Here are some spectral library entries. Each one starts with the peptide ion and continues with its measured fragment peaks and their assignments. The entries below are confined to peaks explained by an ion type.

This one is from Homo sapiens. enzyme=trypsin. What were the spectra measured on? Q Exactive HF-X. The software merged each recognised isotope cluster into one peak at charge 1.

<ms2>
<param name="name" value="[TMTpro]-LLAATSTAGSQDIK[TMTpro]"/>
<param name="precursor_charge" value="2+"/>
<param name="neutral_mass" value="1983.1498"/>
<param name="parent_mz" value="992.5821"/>
<x>1984.160 1566.867 1533.852 1453.781 1420.761 1402.754 1382.748 1311.709 1210.663 1177.675 1123.628 1090.647 1033.623 1022.581 1015.611 962.584 951.543 944.575 894.523 861.539 843.526 807.491 790.465 774.505 756.495 679.432 673.458 602.421 574.426 564.405 531.383 503.387 451.320 418.299 390.304 305.214</x>
<int>921 196 103 192 316 33 159 185 205 51 141 83 121 202 128 107 360 162 132 129 81 125 54 327 52 264 539 632 47 682 698 70 936 1000 352 404</int>
<ann>"precursor" "y13" "b13" "y12" "b12" "b12-H2O" "y11" "y10" "y9" "b10" "y8" "b9" "b8" "y7" "b8-H2O" "b7" "y6" "b7-H2O" "y5" "b6" "b6-H2O" "y4" "y4-NH3" "b5" "b5-H2O" "y3" "b4" "b3" "a3" "y2" "b2" "a2" "y1" "b1" "a1" "intact tag"</ann>
</ms2>
Assignment confidence: secure, 99%

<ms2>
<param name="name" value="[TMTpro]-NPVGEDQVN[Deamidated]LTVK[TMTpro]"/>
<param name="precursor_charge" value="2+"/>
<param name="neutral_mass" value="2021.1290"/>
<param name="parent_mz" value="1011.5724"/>
<x>1554.804 1407.771 1258.626 1143.598 1106.676 1044.529 978.618 916.472 879.546 801.444 764.522 672.402 651.437 626.278 615.380 587.385 550.390 516.311 498.220 451.320 430.157 419.258 391.262 383.193 305.214 244.093 197.129 169.134</x>
<int>31 119 231 94 89 178 35 103 232 139 278 123 285 63 307 103 264 150 86 888 36 1000 137 58 363 39 39 52</int>
<ann>"b12-NH3" "y10" "b9" "b8" "y7" "b7" "y6" "b6" "y5" "b5" "y4" "b4" "y3" "internal PVGEDQ" "b3" "a3" "y2" "b2" "internal PVGED" "y1" "internal GEDQ" "b1" "a1" "internal PVGE" "intact tag" "internal DQ" "internal PV" "internal PV-CO"</ann>
</ms2>
Assignment confidence: secure, 99%

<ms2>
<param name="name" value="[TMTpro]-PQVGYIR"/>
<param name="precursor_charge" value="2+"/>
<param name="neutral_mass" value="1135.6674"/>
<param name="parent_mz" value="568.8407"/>
<x>1136.676 849.480 821.485 735.412 686.417 629.395 607.357 530.326 508.288 305.214 288.203 175.119 158.093 136.076 112.087</x>
<int>1000 227 158 75 497 161 126 392 154 234 76 918 179 465 98</int>
<ann>"precursor" "b5" "a5" "y6" "b4" "b3" "y5" "b2" "y4" "intact tag" "y2" "y1" "y1-NH3" "imm. Y" "imm. R-NH3"</ann>
</ms2>
Assignment confidence: secure, 99%

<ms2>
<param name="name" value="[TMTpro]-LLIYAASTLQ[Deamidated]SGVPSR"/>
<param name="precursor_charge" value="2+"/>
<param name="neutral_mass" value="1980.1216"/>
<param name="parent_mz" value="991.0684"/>
<x>1981.131 1563.840 1450.755 1379.812 1337.672 1319.660 644.468 616.473 602.327 584.316 531.383 515.294 503.389 458.273 418.299 390.304 359.204 342.177 305.215 245.124 185.092 175.119 158.093 112.087</x>
<int>333 207 176 31 262 25 264 44 1000 35 481 47 53 22 624 228 175 221 205 26 34 142 21 23</int>
<ann>"precursor" "y15" "y14" "b10" "y13" "y13-H2O" "b3" "a3" "y6" "y6-H2O" "b2" "y5" "a2" "y4" "b1" "a1" "y3" "y3-NH3" "intact tag" "y2-NH3" "internal PS" "y1" "y1-NH3" "imm. R-NH3"</ann>
</ms2>
Assignment confidence: probable, 90%
Other candidates: [TMTpro]-LLIYAATSLQ[Deamidated]SGVPSR (outside chance, 5%)

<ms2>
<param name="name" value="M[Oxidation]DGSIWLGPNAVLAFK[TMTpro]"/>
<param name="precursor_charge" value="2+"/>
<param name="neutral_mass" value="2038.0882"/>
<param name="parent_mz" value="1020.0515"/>
<x>1333.817 1220.734 1163.719 952.617 881.580 782.511 755.372 706.286 688.276 678.292 669.427 642.289 598.389 520.207 502.197 492.212 451.320 407.123 389.113 382.209 340.162 320.091 305.214 300.170 283.141 272.176 269.124 263.070 212.103 199.071 159.092 120.081</x>
<int>120 391 202 145 251 868 188 69 68 55 877 155 852 82 216 76 1000 302 571 113 189 262 294 144 249 115 75 509 123 62 300 118</int>
<ann>"y10" "y9" "y8" "y6" "y5" "y4" "b7-CH4SO" "b6" "b6-H2O" "a6" "y3" "b6-CH4SO" "y2" "b5" "b5-H2O" "a5" "y1" "b4" "b4-H2O" "internal LGPN" "internal GPNA" "b3" "intact tag" "internal IW" "internal PNA" "internal IW-CO" "internal GPN" "b2" "internal PN" "b2-CH4SO" "imm. W" "imm. F"</ann>
</ms2>
Assignment confidence: secure, 99%

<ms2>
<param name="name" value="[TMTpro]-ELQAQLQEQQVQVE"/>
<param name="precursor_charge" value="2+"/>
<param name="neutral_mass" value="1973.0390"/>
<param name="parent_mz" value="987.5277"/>
<x>1500.799 1372.744 1244.683 1115.641 874.498 846.502 746.439 675.401 547.343 434.258 386.168 375.189 371.193 368.157 357.178 356.193 353.182 305.215 258.109 257.125 247.129 242.150 240.098 228.135 200.140 200.103 148.061</x>
<int>101 95 279 277 1000 103 511 638 179 223 86 31 31 124 156 68 33 137 117 98 49 87 195 200 122 79 183</int>
<ann>"b10" "b9" "b8" "b7" "b5" "a5" "b4" "b3" "b2" "b1" "internal QEQ" "y3" "internal LQE" "internal QEQ-H2O" "y3-H2O" "internal QQV" "internal LQE-H2O" "intact tag" "internal QE" "internal QQ" "y2" "internal LQ" "internal QE-H2O" "internal QV" "internal QV-CO" "internal QA" "y1"</ann>
</ms2>
Assignment confidence: secure, 99%